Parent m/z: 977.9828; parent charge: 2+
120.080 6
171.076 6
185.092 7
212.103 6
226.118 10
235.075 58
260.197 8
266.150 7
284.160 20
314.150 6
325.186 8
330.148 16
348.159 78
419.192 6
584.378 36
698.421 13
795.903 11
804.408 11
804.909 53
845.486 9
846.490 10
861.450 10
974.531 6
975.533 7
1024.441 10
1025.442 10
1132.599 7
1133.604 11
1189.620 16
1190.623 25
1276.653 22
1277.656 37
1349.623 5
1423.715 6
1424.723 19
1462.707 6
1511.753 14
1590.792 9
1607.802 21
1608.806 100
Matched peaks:
ion	m/z
immonium F	120.080
b2-CH4SO	171.076
int. PS	185.092
int. NP	212.103
b2	235.075
y2	260.197
b3-CH4SO	284.160
int. PNL	325.186
b3-H2O	330.148
b3	348.159
int. PSFS	419.192
y5	584.378
y6	698.421
y15(2+)	804.408
y7	845.486
y7 13C	846.490
y8	974.531
y8 13C	975.533
y10	1132.599
y11	1189.620
y12	1276.653
y13	1423.715
y15-NH3	1590.792
y15	1607.802
Candidate peptides: {"M[Oxidation]SLPSFSGGTEFNPNLLK": "very strong"}
Mods: oxidation on M1 | Error: +0.2 ppm | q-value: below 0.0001 | Species: Pisum sativum | Observed mass: 1953.951 Da | Order not shown by the fragments: M1-S2, P4-S5, G9-T10, P14-L16, L17-K18

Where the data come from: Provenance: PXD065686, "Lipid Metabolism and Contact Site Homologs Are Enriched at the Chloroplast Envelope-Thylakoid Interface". The sample was prepared from Lathyrus oleraceus. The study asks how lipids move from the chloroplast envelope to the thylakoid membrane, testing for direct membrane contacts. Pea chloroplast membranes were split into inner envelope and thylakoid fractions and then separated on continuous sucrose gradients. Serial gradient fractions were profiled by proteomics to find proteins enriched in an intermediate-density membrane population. Sample details: material: chloroplast membrane fraction; extract: sucrose gradient membrane fraction, in-gel tryptic digest. The sample was digested using trypsin. The instrument used was Orbitrap Eclipse.